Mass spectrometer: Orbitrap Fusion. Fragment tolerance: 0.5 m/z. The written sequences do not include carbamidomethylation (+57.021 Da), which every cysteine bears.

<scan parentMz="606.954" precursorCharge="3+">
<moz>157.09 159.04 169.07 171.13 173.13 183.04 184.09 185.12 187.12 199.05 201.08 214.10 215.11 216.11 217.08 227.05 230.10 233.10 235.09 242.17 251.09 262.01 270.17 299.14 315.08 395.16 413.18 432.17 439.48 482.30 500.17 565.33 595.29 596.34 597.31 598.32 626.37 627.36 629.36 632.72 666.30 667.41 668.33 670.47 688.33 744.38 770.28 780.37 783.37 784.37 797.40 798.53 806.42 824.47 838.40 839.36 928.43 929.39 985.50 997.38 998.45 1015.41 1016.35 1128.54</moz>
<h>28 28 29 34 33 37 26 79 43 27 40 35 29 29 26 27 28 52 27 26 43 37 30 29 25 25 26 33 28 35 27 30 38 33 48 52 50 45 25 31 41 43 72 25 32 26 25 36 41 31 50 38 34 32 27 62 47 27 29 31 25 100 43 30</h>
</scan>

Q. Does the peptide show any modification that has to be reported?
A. Yes, it is modified: a heavy SILAC label on R15.

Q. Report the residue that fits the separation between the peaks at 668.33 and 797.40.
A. It works out to 129.07, which fits glutamate (E) (residue mass 129.04).

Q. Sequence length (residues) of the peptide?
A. It contains 15 residues.

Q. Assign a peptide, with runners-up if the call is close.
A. IFNDNSLSMEAFQHR(+10)
ID confidence: near certain

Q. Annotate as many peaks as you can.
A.
* 185.12 = y1
* 233.10 = a2
* 299.14 = y4++
* 482.30 = y12+++
* 597.31 = y4
* 668.33 = y5
* 797.40 = y6
* 928.43 = y7
* 929.39 = y7 M+1
* 1015.41 = y8
* 1016.35 = y8 M+1
* 1128.54 = y9

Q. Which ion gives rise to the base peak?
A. The peak at m/z 1015.41 is the ion y8, which here means the last 8 residues (SMEAFQHR), charge 1+.